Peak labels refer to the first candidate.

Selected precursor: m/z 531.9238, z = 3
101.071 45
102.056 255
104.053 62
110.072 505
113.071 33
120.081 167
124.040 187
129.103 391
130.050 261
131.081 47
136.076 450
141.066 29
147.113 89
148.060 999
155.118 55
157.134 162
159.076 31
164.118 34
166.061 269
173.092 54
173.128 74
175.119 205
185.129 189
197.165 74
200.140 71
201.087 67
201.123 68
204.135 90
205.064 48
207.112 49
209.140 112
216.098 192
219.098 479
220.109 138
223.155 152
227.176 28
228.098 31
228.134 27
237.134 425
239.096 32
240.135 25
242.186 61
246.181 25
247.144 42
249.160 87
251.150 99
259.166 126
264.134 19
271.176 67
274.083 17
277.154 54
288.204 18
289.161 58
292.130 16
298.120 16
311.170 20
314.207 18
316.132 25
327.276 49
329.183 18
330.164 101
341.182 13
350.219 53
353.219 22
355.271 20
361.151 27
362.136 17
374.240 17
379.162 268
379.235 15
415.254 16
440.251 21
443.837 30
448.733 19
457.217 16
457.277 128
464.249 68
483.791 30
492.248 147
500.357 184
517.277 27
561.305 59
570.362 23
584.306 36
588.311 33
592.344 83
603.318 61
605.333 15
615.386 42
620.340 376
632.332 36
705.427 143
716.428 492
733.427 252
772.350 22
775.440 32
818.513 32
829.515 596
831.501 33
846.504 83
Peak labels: 175.119: y1 +R; 289.161: y2 +N; 517.277: y4 +VE; 588.311: y5 +A; 159.076: b2 +TG; 141.066: b2-H2O; 228.098: b3-H2O; 341.182: b4-H2O; 131.081: a2; 102.056: imm(E); 104.053: imm(M)
Ranked matches:
* TGSLSGNIEM(+15.99)AVENR (prob. 90%)
Mods: oxidation on M10
Cleavages seen: 5 of 14
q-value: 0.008
Neutral mass: 1592.750 Da
Further peaks fit a co-eluting peptide: KLSQYILAE, charge 2, m/z 532.80; its peaks: 148.060: y1; 219.098: y2; 242.186: b2; 457.277: b4; 620.340: b5; 733.427: b6; 846.504: b7

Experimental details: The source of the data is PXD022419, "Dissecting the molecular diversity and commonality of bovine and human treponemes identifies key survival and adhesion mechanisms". Conditions of this sample: material: cell pellet. Cleaved with trypsin. Which instrument? Q Exactive.